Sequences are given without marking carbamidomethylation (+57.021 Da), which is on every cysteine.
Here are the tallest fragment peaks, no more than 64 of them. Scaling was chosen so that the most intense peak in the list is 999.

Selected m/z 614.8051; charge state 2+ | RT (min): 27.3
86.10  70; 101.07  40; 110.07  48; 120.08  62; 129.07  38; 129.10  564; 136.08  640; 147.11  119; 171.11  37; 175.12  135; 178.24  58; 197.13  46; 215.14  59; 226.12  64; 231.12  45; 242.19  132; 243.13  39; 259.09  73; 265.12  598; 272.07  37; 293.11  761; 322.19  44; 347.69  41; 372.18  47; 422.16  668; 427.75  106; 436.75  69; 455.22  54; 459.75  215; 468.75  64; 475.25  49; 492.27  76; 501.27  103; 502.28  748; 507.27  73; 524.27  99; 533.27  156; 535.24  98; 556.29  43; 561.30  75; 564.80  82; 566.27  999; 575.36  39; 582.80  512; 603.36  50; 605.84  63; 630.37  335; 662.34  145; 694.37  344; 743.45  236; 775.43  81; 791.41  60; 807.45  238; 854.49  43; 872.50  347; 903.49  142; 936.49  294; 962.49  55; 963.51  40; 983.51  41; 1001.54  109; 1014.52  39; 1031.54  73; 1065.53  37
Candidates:
1. YEELKPM[+15.9949]FR - 99%
Chemical formula: C56H85N13O16S
Calculated monoisotopic mass: 1227.5958 Da
Mass error: -0.1 ppm
Intensity explained: 77%
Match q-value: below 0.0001
Annotated peaks: 566.27 = y4 | 293.11 = b2 | 502.28 = y4-CH4SO | 422.16 = b3 | 136.08 = immonium Y | 265.12 = a2 | 582.80 = p-CH4SO^2+ | 872.50 = y7-CH4SO | 694.37 = y5 | 630.37 = y5-CH4SO | 936.49 = y7 | 807.45 = y6 | 743.45 = y6-CH4SO | 459.75 = y7-H2O^2+ | 533.27 = y8^2+ | 175.12 = y1 | 242.19 = internal-LK | 1001.54 = y8-CH4SO | 501.27 = y8-CH4SO^2+ | 524.27 = y8-H2O^2+ | 535.24 = b4 | 259.09 = internal-EE | 86.10 = immonium L/I | 436.75 = y7-CH4SO^2+ | 468.75 = y7^2+ | 120.08 = immonium F | 215.14 = internal-EL-CO | 372.18 = internal-EEL | 322.19 = y2 | 347.69 = y5^2+ | 243.13 = internal-EL | 1065.53 = y8
Probable second peptide in the scan: TPQQITLEGSR, charge 2, m/z 615.33; its peaks: 455.22 = b4 | 561.30 = y5 | 662.34 = y6 | 775.43 = y7 | 903.49 = y8 | 1031.54 = y9

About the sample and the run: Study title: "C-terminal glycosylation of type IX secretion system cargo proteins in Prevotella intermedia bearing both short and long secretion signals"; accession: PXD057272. Sample organism: Prevotella intermedia ATCC 25611 = DSM 20706. Sample details: strain: ATCC 25611; medium: brain-heart infusion and tryptic soy broth with hemin, vitamin K and cysteine; time: 24 h growth. Digestion enzyme: trypsin. Measured on Orbitrap Fusion Lumos.